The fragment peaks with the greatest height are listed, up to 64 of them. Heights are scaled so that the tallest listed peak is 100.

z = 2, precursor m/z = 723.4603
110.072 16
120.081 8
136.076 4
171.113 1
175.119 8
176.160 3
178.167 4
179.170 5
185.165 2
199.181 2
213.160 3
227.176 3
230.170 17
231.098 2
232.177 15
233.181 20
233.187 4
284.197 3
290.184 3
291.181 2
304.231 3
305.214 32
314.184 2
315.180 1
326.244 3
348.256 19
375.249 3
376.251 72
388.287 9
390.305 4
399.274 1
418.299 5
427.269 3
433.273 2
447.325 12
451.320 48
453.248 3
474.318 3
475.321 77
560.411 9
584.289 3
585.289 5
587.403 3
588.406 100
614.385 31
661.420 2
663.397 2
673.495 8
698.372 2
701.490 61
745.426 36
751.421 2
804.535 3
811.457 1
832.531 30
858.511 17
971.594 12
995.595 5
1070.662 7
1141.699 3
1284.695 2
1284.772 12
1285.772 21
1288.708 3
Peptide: [TMTpro]-AVLIMYK[TMTpro], confident, 99%
Molecular formula: C56[13C]14H118N10[15N]4O15S
Calculated mass: 1444.8973 Da
Precursor mass error: +6.1 ppm
Share of listed intensity explained: 74%
Protein's organism: Mus musculus
Residues the ladder does not order: none
Ions assigned: imm(Y) 136.076, internal VL-CO 185.165, internal LI-CO 199.181, internal VL 213.160, internal LI 227.176, whole tag 305.214, internal VLI 326.244, a1 348.256, b1 376.251, a2 447.325, y1 451.320, b2 475.321, a3 560.411, b3 588.406, y2 614.385, a4 673.495, b4 701.490, y3 745.426, a5 804.535, b5 832.531, y4 858.511, y5 971.594, b6 995.595, y6 1070.662

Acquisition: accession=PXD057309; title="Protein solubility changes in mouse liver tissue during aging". The biological source of the sample is Mus musculus. Conditions of this sample: run type: fraction series; material: liver; fraction: 15. Proteolysis: trypsin. Spectra were acquired by HCD fragmentation; the instrument was Orbitrap Exploris 480.